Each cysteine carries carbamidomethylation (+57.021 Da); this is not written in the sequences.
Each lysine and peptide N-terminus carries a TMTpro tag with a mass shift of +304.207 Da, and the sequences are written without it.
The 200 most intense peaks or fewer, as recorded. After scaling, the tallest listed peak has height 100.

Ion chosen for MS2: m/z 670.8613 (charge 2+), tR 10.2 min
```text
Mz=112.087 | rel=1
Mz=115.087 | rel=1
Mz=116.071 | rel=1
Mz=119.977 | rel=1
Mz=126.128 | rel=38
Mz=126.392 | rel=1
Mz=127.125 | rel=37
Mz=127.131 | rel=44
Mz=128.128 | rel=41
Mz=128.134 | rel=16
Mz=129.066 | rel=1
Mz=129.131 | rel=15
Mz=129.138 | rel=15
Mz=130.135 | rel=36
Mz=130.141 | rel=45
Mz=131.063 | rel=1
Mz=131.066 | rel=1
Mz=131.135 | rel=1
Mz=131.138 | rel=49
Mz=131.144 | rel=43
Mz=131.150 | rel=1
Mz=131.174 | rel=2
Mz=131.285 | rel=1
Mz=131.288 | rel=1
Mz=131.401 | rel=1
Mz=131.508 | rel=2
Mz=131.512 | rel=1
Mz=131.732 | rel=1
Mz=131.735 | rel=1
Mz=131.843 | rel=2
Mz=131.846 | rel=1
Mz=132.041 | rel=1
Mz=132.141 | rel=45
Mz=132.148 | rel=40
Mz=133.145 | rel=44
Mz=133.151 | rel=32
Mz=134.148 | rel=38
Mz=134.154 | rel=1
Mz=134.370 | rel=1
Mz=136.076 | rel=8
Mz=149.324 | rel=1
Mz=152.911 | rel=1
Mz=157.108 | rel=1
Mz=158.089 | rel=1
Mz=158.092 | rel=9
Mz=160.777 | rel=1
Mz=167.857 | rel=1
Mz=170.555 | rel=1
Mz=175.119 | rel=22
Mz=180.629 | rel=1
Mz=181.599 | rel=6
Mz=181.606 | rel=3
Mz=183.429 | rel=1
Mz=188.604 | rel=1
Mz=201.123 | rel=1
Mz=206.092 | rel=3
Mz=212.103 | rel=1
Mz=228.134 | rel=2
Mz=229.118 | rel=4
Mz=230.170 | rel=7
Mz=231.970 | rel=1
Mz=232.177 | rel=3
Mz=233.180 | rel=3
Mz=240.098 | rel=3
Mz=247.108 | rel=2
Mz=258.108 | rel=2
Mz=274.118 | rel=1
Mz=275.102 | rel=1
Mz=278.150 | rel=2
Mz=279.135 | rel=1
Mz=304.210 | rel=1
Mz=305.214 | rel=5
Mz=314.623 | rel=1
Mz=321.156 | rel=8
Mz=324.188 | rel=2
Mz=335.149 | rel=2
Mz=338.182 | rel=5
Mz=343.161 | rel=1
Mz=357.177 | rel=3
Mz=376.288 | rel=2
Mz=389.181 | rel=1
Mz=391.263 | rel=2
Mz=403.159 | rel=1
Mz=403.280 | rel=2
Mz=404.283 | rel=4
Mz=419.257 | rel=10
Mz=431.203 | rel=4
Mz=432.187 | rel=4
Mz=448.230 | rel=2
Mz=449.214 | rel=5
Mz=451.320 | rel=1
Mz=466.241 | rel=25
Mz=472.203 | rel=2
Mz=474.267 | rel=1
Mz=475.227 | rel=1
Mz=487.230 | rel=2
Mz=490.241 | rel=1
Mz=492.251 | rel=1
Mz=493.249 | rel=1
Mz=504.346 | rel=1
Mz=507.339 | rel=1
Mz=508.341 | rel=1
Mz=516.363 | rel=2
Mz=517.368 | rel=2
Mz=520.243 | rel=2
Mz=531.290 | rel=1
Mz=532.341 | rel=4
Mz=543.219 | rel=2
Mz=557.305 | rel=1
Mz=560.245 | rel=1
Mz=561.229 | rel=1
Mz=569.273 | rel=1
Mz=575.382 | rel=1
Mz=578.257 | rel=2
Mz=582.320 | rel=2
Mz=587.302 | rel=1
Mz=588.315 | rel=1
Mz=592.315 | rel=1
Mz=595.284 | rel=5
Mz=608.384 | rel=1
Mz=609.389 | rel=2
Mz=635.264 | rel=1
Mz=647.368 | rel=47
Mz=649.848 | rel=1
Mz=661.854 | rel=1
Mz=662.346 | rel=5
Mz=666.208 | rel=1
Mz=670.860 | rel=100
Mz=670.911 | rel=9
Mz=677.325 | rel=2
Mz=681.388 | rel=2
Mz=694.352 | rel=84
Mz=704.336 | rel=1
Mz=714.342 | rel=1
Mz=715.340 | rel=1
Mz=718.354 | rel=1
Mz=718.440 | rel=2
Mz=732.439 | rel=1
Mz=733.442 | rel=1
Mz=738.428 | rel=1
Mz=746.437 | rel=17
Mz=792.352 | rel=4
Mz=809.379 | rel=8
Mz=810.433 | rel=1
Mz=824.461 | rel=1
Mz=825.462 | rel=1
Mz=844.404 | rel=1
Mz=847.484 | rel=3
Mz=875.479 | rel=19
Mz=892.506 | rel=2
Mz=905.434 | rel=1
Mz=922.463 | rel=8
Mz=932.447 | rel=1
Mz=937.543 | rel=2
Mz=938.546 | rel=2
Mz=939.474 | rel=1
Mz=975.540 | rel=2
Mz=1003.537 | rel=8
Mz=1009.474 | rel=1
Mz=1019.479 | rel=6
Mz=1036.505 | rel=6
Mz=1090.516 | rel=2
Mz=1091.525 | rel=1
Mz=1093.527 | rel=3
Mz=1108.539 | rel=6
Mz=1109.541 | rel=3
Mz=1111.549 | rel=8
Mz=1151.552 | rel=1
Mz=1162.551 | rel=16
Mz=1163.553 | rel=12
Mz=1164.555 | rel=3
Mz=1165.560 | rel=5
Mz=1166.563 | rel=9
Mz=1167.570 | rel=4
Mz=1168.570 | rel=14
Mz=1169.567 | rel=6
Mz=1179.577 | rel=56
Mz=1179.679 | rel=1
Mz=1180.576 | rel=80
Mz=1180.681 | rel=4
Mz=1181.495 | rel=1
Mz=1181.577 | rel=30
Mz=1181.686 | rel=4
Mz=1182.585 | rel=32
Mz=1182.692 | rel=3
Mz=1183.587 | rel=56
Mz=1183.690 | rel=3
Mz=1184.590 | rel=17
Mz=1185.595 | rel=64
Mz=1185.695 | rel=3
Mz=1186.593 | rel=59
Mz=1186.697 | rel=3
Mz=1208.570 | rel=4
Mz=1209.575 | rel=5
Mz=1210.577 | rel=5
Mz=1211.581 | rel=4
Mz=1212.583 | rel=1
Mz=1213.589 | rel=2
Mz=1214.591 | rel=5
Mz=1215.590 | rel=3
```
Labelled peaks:
112.087  R-NH3 immonium
126.128  tag reporter
127.125  tag reporter
127.131  tag reporter
128.128  tag reporter
128.134  tag reporter
129.131  tag reporter
129.138  tag reporter
130.135  tag reporter
130.141  tag reporter
131.135  tag reporter
131.138  tag reporter
131.144  tag reporter
131.150  tag reporter
132.141  tag reporter
132.148  tag reporter
133.145  tag reporter
133.151  tag reporter
134.148  tag reporter
134.154  tag reporter
136.076  Y immonium
157.108  y(1)-H2O
158.092  y(1)-NH3
175.119  y(1)
305.214  whole tag
321.156  y(2)-NH3
338.182  y(2)
357.177  int VEQ
391.263  a(1)
419.257  b(1)
448.230  y(3)-H2O
449.214  y(3)-NH3
466.241  y(3)
472.203  int DVEQ
504.346  a(2)
520.243  int VEQY
532.341  b(2)
578.257  y(4)-NH3
595.284  y(4)
647.368  b(3)
661.854  precursor-H2O²⁺
662.346  precursor-NH3²⁺
670.860  precursor²⁺
677.325  y(5)-NH3
694.352  y(5)
718.440  a(4)
746.437  b(4)
792.352  y(6)-NH3
809.379  y(6)
847.484  a(5)
875.479  b(5)
905.434  y(7)-NH3
922.463  y(7)
975.540  a(6)
1003.537  b(6)
Proposed peptide: NLDVEQYR (confidence 99%)
PTMs: only the fixed ones; Elemental formula: C52[13C]7H94N14[15N]2O19; Monoisotopic mass: 1339.7057 Da; Intensity explained: 59%; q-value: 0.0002; Protein: Glycerol-3-phosphate dehydrogenase, mitochondrial (Gpd2, Q64521); Precursor neutral mass: 1339.708 Da; Peptide ends: one end was not made by the enzyme

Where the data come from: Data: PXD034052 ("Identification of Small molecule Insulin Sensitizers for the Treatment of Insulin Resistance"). Biological source: Mus musculus. The sample: multiplex: pooled TMTpro-16plex channels of mixed experimental conditions. The proteins were cleaved with trypsin. Fragment spectra were generated by HCD and measured on Orbitrap Eclipse.